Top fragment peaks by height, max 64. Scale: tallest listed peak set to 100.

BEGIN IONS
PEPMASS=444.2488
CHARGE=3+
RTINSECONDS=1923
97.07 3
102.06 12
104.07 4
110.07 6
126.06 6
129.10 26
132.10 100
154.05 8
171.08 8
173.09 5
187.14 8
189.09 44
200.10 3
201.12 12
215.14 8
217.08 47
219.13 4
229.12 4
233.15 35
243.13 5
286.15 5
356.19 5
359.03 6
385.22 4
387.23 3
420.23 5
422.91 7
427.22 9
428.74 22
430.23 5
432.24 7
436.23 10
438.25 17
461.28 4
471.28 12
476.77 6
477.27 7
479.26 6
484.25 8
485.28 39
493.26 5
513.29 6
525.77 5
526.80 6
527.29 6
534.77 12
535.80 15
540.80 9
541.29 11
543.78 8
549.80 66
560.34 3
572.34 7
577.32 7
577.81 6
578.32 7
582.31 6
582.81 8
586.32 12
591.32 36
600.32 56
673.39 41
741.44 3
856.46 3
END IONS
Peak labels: y1 = 132.10; b9 2+ = 549.80; b10 2+ = 600.32; b8 2+ = 485.28; b10-H2O 2+ = 591.32; y2 = 233.15; b7 2+ = 428.74; p-H2O 3+ = 438.25; imm. E = 102.06; internal-DI-CO = 201.12; b9-H2O 2+ = 540.80; y2-H2O = 215.14; b8-NH3 2+ 13C = 477.27; b8-NH3 2+ = 476.77; internal-IE = 243.13; b2 = 286.15; internal-DI = 229.12; b6 = 741.44; internal-AQ = 200.10; b7 = 856.46
Proposed sequence: REKKAQDIETL (near certain, 99%)
PTMs: none | Chemical formula: C56H99N17O20 | Monoisotopic mass: 1329.7252 Da | Precursor mass error: -0.5 ppm | Explained intensity: 51% | Backbone bonds with an ion: 6 of 10 | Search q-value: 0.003 | Neutral mass: 1329.725 Da

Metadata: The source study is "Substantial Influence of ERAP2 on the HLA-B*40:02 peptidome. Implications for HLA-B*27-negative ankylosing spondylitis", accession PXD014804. Species of origin: Homo sapiens. Conditions of this sample: strain: HMy2.C1R transfected with HLA-B*40:02; material: B lymphoblastoid cells; extract: HLA class I-bound peptides (W6/32 immunoaffinity, acid elution). These peptides were analyzed without prior protease digestion. Spectra were acquired by HCD fragmentation; the instrument was Q Exactive.